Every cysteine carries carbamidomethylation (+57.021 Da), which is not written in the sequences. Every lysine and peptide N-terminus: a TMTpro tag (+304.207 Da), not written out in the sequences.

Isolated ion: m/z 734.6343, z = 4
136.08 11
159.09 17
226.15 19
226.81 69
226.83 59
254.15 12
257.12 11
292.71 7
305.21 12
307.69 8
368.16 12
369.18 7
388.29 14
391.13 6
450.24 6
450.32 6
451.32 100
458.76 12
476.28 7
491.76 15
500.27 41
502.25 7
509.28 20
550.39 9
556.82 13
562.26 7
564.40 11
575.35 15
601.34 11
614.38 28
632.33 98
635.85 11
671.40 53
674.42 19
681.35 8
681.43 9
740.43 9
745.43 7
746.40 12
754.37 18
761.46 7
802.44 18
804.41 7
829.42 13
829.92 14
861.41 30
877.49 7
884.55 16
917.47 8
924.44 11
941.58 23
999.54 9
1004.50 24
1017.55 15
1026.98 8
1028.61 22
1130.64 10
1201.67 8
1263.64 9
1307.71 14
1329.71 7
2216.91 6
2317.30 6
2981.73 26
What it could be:
1. AESALRDTDPM(+15.99)VDWSGPLVVLTSR (confidence 0.90)
Mods: oxidation on M11
Calculated mass: 2934.5082 Da
Precursor error: -0.0 ppm
Matched intensity: 26%
Cleavages seen: 10 of 23
Source protein: Tail-specific protease (prc, Q6MP94)
Protein positions: 430-453
Taxon: Bdellovibrio bacteriovorus
Observed mass: 2934.508 Da
Residues whose order the peaks leave open: A1-D9, P10-M11, P17-L18, L21-R24
Identified fragments: 159.09 -> imm W; 305.21 -> whole tag; 476.28 -> y4; 575.35 -> y5; 632.33 -> b9(2+); 674.42 -> y6; 754.37 -> b11(2+); 861.41 -> b13(2+); 884.55 -> y8; 941.58 -> y9; 1028.61 -> y10; 1263.64 -> b9; 1329.71 -> y12

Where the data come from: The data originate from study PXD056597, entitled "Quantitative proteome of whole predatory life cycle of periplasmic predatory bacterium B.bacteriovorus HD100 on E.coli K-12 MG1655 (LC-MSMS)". The sample analysed here came from Bdellovibrio bacteriovorus HD100. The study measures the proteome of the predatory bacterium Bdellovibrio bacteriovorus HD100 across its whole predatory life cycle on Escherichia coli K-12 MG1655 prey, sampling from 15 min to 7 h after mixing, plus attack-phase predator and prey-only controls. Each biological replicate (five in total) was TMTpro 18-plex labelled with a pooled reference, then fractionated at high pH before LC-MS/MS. Proteins were subjected to digestion with trypsin. Spectra from Orbitrap Fusion Lumos.